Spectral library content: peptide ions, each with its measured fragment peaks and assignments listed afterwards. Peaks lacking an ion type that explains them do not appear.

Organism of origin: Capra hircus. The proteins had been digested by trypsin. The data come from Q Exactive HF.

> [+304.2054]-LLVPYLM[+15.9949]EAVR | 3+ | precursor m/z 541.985
136.076 130 imm Y
158.093 40 y1-NH3
171.112 36 int. AV
175.119 164 y1
233.128 327 int. PY-CO
261.123 169 int. PY
274.189 32 y2
345.224 86 y3
374.209 44 int. PYL
390.298 108 a1
418.293 999 b1
474.269 73 y4
497.757 30 y8++
503.381 146 a2
531.377 536 b2
557.305 157 y5-CH4SO
602.452 35 a3
621.306 67 y5
630.445 149 b3
670.388 273 y6-CH4SO
734.385 66 y6
833.454 241 y7-CH4SO
897.446 61 y7
930.506 432 y8-CH4SO
994.501 37 y8
Match confidence: 99%